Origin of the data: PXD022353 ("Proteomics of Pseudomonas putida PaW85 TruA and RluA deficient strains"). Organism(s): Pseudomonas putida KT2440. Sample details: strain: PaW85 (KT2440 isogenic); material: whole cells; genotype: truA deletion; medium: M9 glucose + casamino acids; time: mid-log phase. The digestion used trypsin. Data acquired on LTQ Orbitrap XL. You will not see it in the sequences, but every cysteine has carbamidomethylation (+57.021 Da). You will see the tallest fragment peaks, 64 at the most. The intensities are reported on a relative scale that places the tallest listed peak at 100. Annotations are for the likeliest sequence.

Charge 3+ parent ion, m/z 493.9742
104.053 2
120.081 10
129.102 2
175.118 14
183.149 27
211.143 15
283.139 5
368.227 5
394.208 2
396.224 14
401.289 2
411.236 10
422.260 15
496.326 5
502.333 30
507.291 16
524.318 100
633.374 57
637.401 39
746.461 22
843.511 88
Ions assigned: y1 +R (175.12), y3 +LL (401.29), y4 +T (502.33), y5 +M (633.37), y6 +L (746.46), y7 +P (843.51), y7++ (422.26), b4 (411.24), b5 +L (524.32), b6 +I (637.40), b4-NH3 (394.21), b5-NH3 (507.29), a5 (496.33), int(IP-CO) (183.15), int(IP) (211.14), int(PAN) (283.14), int(PANL) (396.22), immonium M (104.05)
What it could be:
1. KPANLIPLMTLLR	firm
Modifications: none | Monoisotopic mass: 1478.9007 Da | Mass error: +0.1 ppm | Bonds covered: 8 of 12 | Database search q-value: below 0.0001 | Protein match: Aldolase/synthase (PP_1791, Q88LY5) | Location: 249-261 | Order not shown by the fragments: K1-N4